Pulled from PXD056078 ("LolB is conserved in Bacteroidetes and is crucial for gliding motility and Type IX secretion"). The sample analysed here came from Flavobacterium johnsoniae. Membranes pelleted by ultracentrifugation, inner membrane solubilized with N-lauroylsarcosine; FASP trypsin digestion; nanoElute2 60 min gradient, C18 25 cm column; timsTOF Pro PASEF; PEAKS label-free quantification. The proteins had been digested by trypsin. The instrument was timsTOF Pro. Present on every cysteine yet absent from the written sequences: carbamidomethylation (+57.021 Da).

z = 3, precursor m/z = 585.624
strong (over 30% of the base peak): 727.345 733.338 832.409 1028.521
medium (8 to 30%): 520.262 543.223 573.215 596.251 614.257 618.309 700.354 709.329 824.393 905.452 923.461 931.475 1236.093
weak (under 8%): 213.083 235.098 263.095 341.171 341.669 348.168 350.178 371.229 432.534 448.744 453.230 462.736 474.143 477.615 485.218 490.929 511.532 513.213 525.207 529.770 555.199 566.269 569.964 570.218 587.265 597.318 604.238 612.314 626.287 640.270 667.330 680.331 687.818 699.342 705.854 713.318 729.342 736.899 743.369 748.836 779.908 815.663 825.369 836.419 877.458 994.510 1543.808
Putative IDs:
* EEFHALPVVDNDELK: confident
Matched intensity: 69% | Measured neutral mass: 1753.850 Da | Order taken from the database: E1-H4, N11-K15
Peak labels: y6+ at 733.34, y7+ at 832.41, b6+ at 727.35, y9+ at 1028.52, b5+ at 614.26, b8+ at 923.46, b6-H2O+ at 709.33, y5+ at 618.31, b5-H2O+ at 596.25, b8-H2O+ at 905.45, b4+ at 543.22, y8+ at 931.48, b7+ at 824.39, b8-H2O++ at 453.23, a6+ at 699.34, b4-H2O+ at 525.21, int. EFHA at 485.22, y3-H2O+ at 371.23